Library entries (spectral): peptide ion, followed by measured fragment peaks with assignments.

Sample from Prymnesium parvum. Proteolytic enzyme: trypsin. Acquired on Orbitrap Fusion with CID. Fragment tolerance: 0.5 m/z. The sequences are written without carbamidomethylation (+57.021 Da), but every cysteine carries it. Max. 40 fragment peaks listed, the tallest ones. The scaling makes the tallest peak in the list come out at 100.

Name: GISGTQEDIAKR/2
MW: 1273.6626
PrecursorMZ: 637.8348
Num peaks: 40
303.06 6
374.34 20 y3+
388.29 6 a5+
398.26 9 b5-H2O+
416.19 6 b5+
463.14 5
487.35 45 y4+
491.54 5
500.28 9 y9-H2O++
509.31 33 y9++
543.76 24 y10-H2O++
544.26 7 b6+
547.30 6
552.81 100 y10++
553.30 6
571.35 5
573.28 6
600.26 6
602.34 23 y5+
605.52 5
606.53 5
611.46 6
618.38 5
619.31 33
619.83 16
620.30 34
620.73 52
621.37 8
628.20 12
628.86 77 prec-H2O++
655.29 5 b7-H2O+
728.41 5
731.42 21 y6+
747.28 6
770.18 5
788.33 15 b8+
859.45 28 y7+
960.53 8 y8+
1017.54 15 y9+
1104.56 22 y10+
Confidence: 99%

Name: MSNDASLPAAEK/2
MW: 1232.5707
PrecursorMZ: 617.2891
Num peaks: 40
175.14 13
197.16 10
246.14 17
344.09 17
354.26 100
371.17 33
375.27 24
446.30 20
448.07 19 b4+
474.29 22
502.14 12 b5-NH3+
508.77 14
515.38 62 y5+
517.32 30
519.13 24 b5+
553.08 17
569.36 13
571.40 11
572.14 12
573.41 11
575.25 16
587.24 35
589.29 21 b6-NH3+
594.82 46
595.30 13
599.30 97
607.77 36
608.29 94 prec-H2O++
628.39 26 y6+
646.43 35
715.44 63 y7+
716.30 13 y7+ isotope
719.37 14 b7+
759.36 29
786.46 28 y8+
787.30 14 y8+ isotope
887.52 14 b9+
901.45 17 y9+
1015.64 11 y10+
1102.57 12 y11+
Confidence: 99%